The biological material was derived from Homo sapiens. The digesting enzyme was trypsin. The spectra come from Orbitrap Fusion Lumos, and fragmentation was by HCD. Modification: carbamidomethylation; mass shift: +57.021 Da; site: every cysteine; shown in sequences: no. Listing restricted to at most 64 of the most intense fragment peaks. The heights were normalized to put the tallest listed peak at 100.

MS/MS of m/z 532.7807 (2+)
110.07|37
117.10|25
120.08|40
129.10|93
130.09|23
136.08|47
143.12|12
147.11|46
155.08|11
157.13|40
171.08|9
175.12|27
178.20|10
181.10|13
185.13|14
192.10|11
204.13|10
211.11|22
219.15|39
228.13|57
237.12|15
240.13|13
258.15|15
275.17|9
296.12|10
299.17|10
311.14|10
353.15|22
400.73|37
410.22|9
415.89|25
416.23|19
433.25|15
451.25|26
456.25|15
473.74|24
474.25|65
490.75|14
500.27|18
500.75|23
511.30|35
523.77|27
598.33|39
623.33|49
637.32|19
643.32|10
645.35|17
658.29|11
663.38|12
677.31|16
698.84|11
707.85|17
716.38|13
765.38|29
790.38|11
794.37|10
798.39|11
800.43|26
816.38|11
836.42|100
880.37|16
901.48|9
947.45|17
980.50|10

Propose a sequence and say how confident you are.
1. YTHQFLQK - 95%

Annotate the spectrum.
m/z 147.11: y1+
m/z 275.17: y2+
m/z 663.38: y5+
m/z 800.43: y6+
m/z 400.73: y6++
m/z 901.48: y7+
m/z 451.25: y7++
m/z 677.31: b5+
m/z 790.38: b6+
m/z 129.10: y1-H2O+
m/z 130.09: y1-NH3+
m/z 258.15: y2-NH3+
m/z 237.12: a2+
m/z 523.77: parent-H2O++
m/z 110.07: immonium H
m/z 120.08: immonium F
m/z 136.08: immonium Y

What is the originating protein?
Inositol 1,4,5-trisphosphate-gated calcium channel ITPR3 (ITPR3, Q14573), residues 1227 to 1234.

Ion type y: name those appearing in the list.
y1, y2, y5, y6 and y7.

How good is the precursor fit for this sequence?
The computed m/z is 532.7798; the error is therefore +1.7 ppm.